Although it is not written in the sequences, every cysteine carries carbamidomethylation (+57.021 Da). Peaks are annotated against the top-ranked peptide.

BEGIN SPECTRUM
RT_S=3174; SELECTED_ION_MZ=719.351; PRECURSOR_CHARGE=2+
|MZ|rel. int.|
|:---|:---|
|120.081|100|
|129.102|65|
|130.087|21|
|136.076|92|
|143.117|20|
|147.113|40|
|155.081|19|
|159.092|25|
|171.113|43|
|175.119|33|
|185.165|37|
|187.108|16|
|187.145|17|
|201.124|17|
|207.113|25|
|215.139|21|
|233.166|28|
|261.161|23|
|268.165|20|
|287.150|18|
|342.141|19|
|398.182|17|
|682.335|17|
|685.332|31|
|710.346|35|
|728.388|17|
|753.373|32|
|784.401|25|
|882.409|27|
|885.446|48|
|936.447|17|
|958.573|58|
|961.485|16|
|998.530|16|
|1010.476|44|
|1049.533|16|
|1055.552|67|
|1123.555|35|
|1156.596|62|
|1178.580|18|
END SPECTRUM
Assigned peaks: y1 +R = 175.119; y6 = 682.335; y7 +A = 753.373; y8 +E = 882.409; y9 +Q = 1010.476; y10 +L = 1123.555; b5 = 685.332; a2 = 287.150; parent-H2O++ = 710.346; immonium F = 120.081; immonium W = 159.092
Suggested sequence: QWLQEAMSAAFR
Conf.: 99%
Modifications: none
Molecular formula: C64H96N18O18S
Share of listed intensity explained: 31%
Cleavages seen: 6 of 11
Source protein: Hsp70-binding protein 1 (HSPBP1, Q9NZL4)
Position in protein: 73-84
Species: Homo sapiens

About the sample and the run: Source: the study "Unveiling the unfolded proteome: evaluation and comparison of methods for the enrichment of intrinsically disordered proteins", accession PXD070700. Material from Homo sapiens was analysed. Experimental condition: strain: MDA-MB-231; material: cells; health: breast adenocarcinoma; medium: DMEM with 10% fetal bovine serum. Enzyme: trypsin. Note that the data were acquired on Orbitrap Exploris 240 with HCD fragmentation.